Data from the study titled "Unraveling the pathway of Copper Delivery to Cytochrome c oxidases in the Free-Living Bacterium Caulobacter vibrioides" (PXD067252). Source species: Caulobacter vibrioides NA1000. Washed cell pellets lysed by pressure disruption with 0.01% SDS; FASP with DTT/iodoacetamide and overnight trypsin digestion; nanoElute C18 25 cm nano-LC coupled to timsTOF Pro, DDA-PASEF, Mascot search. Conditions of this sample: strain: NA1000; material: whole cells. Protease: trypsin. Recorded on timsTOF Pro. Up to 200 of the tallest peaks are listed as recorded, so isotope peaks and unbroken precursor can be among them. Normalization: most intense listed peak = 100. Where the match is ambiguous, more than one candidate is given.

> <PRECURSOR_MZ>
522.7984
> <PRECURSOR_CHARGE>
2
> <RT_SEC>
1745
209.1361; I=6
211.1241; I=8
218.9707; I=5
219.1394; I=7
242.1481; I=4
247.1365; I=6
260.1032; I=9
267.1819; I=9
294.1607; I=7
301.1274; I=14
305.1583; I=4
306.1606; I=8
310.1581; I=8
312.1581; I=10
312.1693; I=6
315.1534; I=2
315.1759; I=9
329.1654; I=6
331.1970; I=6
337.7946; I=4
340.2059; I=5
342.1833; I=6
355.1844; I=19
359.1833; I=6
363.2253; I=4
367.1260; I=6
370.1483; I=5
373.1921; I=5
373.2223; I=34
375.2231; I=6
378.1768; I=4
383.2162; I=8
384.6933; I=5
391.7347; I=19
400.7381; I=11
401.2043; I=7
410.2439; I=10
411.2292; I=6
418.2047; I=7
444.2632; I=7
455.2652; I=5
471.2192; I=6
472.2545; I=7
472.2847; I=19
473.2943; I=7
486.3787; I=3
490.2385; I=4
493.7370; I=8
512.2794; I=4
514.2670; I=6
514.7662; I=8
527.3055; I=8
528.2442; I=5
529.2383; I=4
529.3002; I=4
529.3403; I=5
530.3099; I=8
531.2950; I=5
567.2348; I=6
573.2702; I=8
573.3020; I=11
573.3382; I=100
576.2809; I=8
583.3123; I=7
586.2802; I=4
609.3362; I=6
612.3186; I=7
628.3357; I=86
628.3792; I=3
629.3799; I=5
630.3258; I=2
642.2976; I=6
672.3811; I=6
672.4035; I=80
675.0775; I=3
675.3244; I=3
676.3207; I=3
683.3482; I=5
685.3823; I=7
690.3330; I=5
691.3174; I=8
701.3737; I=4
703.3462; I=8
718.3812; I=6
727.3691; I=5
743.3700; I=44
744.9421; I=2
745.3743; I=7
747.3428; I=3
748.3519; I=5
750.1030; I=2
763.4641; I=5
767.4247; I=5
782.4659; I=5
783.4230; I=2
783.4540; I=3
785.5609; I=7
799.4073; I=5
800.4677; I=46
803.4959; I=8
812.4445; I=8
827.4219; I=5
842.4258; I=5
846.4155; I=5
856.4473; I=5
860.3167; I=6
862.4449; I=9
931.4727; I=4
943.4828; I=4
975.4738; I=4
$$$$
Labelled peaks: 373.22 (y3), 472.28 (y4), 573.34 (y5), 672.40 (y6), 800.47 (y7), 400.74 (y7++), 373.19 (b3), 472.25 (b4), 573.30 (b5), 672.38 (b6), 455.27 (y4-NH3), 782.47 (y7-H2O), 783.45 (y7-NH3), 391.73 (y7-H2O++), 355.18 (b3-H2O), 444.26 (a4)
Best hit: LMQVTVTPR (prob. 0.99)
Mods: none
Chemical formula: C45H81N13O13S
Calculated mass: 1043.5798 Da
Share of listed intensity explained: 36%
Bonds covered: 5 of 8
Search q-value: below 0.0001
Measured neutral mass: 1043.582 Da